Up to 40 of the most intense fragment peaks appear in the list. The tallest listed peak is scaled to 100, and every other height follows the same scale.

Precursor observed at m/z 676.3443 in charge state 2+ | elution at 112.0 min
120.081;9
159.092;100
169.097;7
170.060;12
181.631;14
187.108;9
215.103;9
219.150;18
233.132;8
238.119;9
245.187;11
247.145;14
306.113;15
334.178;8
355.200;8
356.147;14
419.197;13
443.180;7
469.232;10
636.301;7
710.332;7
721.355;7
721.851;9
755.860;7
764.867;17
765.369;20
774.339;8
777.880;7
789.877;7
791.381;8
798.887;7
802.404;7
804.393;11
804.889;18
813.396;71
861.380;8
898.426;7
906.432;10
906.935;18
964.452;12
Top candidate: VFSPEEISAM[Oxidation]IL
ID confidence: 60%
Ions assigned: 245.187 is y2; 247.145 is b2; 334.178 is b3; 802.404 is b7; 219.150 is a2; 120.081 is immonium F

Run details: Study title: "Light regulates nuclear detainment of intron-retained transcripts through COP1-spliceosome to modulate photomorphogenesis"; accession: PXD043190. This one is from Arabidopsis thaliana. The sample: genotype: DCS1 overexpression (YFP tag); treatment: immunoprecipitation bait DCS1 (YFP tag). Enzyme: trypsin. Measured on Orbitrap Fusion (HCD).